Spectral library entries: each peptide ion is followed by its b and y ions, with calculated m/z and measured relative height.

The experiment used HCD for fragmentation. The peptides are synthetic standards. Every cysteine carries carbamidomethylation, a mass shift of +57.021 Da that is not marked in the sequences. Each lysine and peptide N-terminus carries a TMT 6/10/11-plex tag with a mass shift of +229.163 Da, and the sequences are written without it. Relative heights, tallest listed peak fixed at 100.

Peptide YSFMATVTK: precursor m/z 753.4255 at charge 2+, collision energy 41
376.276	100	y1
393.234	54	b1
477.323	50	y2
480.266	51	b2
576.392	17	y3
627.334	51	b3
677.440	18	y4
748.477	18	y5
758.374	45	b4
829.412	31	b5
879.517	14	y6
930.459	23	b6
1026.586	4	y7
1029.528	7	b7
1113.618	8	y8
1130.575	6	b8

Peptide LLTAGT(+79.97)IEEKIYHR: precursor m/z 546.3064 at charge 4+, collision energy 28
175.119	4	y1
238.124	2	y3(2+)
312.178	4	y2
358.880	1	y6(3+)
401.894	2	y7(3+)
439.589	6	y8(3+)
456.338	12	b2
473.295	10	y5(2+)
475.241	9	y3
518.934	2	y10(3+)
537.817	31	y6(2+)
542.613	2	y11(3+)
557.386	19	b3
588.325	6	y4
602.338	100	y7(2+)
628.423	11	b4
658.880	14	y8(2+)
685.445	11	b5
777.898	3	y10(2+)
813.416	1	y11(2+)

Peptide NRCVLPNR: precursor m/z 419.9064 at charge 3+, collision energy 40
175.119	100	y1
250.661	3	b2(2+)
289.162	5	y2
330.676	11	b3(2+)
344.213	5	b1
380.210	10	b4(2+)
386.215	24	y3
436.752	5	b5(2+)
499.299	8	y4
500.314	4	b2
598.367	6	y5
758.398	5	y6

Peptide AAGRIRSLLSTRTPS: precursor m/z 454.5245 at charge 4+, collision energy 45
106.050	12	y1
203.103	100	y2
285.522	45	b6(3+)
293.187	34	b4(2+)
301.207	72	b1
304.150	10	y3
314.533	12	b7(3+)
349.729	6	b5(2+)
352.228	9	b8(3+)
372.244	27	b2
389.922	9	b9(3+)
418.933	10	b10(3+)
427.780	5	b6(2+)
429.266	20	b3
452.616	13	b11(3+)
460.251	13	y4
471.296	10	b7(2+)
527.838	7	b8(2+)
561.299	45	y5
584.380	10	b9(2+)
585.367	7	b4
627.896	6	b10(2+)
648.331	71	y6
678.420	24	b11(2+)
761.415	12	y7
855.520	6	b14(2+)
961.531	5	y9

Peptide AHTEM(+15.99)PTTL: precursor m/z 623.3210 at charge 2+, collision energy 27
233.150	19	y2
301.207	4	b1
334.197	3	y3
334.682	10	b4(2+)
408.200	85	b5(2+)
431.250	84	y4
438.266	12	b2
456.726	12	b6(2+)
507.250	78	b7(2+)
539.314	7	b3
557.774	39	b8(2+)
578.285	15	y5
668.357	43	b4
815.392	100	b5
1013.492	4	b7

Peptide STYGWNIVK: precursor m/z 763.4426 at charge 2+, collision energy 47
317.202	100	b1
376.276	94	y1
418.250	85	b2
475.344	50	y2
581.313	45	b3
588.428	14	y3
638.335	86	b4
702.471	13	y4
824.414	24	b5
888.550	2	y5
938.457	40	b6
945.572	3	y6
1051.541	4	b7
1108.635	2	y7

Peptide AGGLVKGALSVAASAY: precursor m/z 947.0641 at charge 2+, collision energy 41
182.081	16	y1
253.118	8	y2
301.207	18	b1
358.229	7	b2
415.250	14	b3
528.334	25	b4
556.863	58	b8(2+)
613.405	54	b9(2+)
627.403	17	b5
656.921	100	b10(2+)
706.456	30	b11(2+)
741.974	35	b12(2+)
777.493	12	b13(2+)
821.009	3	b14(2+)
984.661	3	b6
1041.682	4	b7
1112.719	4	b8
1225.803	2	b9
1312.835	2	b10

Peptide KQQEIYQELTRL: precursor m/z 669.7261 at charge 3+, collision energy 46
132.102	2	y1
288.203	9	y2
294.218	18	b1(2+)
358.247	22	b2(2+)
389.251	24	y3
422.276	34	b3(2+)
486.798	100	b4(2+)
502.335	13	y4
518.295	6	y8(2+)
543.340	31	b5(2+)
587.428	8	b1
624.871	12	b6(2+)
631.377	4	y5
688.901	7	b7(2+)
715.487	4	b2
753.422	1	b8(2+)
759.436	4	y6
843.545	2	b3
922.499	10	y7
972.588	6	b4
1035.583	4	y8
1085.672	2	b5
1164.626	2	y9
1248.735	1	b6

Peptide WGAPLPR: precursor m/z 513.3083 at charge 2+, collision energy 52
175.119	42	y1
272.172	36	y2
385.256	3	y3
416.250	20	b1
473.271	84	b2
482.309	14	y4
544.308	100	b3
553.346	4	y5
610.367	9	y6
641.361	4	b4

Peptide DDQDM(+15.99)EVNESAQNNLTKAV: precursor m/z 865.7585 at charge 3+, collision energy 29
345.197	19	b1
460.224	19	b2
546.381	50	y3
588.283	19	b3
647.429	100	y4
703.310	50	b4
760.513	44	y5
850.345	31	b5
874.556	31	y6
979.388	94	b6
988.599	44	y7
1078.456	81	b7
1116.657	25	y8
1192.499	25	b8
1274.727	12	y10
1321.542	19	b9
1479.611	12	b11
1517.812	12	y12

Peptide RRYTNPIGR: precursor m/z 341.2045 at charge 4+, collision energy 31
175.119	37	y1
181.462	4	b2(3+)
193.639	2	b1(2+)
221.642	18	y4(2+)
232.140	93	y2
235.817	2	b3(3+)
269.499	2	b4(3+)
271.690	4	b2(2+)
307.514	17	b5(3+)
339.865	9	b6(3+)
345.224	56	y3
353.222	2	b3(2+)
403.745	20	b4(2+)
442.277	46	y4
460.767	100	b5(2+)
509.293	4	b6(2+)
556.320	5	y5
657.368	2	y6

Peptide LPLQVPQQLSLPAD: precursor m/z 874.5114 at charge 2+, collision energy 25
205.082	2	y2
302.135	100	y3
343.254	4	b1
415.219	6	y4
502.251	2	y5
553.391	3	b3
681.450	7	b4
780.518	69	b5
968.505	5	y9
1005.629	6	b7
1133.688	4	b8
1246.772	8	b9
1333.804	7	b10
1446.888	46	b11

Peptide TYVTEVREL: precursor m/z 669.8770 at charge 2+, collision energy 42
132.102	9	y1
261.145	4	y2
331.218	70	b1
417.246	17	y3
494.281	79	b2
516.314	100	y4
539.808	21	b7(2+)
593.350	69	b3
604.330	7	b8(2+)
645.357	7	y5
694.397	44	b4
746.404	16	y6
823.440	77	b5
845.473	12	y7
922.508	13	b6
1008.536	21	y8

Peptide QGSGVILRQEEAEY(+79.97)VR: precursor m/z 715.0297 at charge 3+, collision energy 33
175.119	100	y1
274.187	9	y2
358.229	36	b1
517.217	33	y3
520.824	56	b8(2+)
559.304	18	b4
584.854	13	b9(2+)
630.274	16	y9(2+)
646.260	12	y4
649.375	74	b10(2+)
658.372	69	b5
686.816	16	y10(2+)
713.896	84	b11(2+)
717.297	47	y5
743.359	9	y11(2+)
749.415	26	b12(2+)
771.456	55	b6
813.936	91	b13(2+)
821.403	7	y13(2+)
846.339	25	y6
884.540	11	b7
893.430	41	y15(2+)
935.451	64	b14(2+)
975.382	10	y7
984.985	48	b15(2+)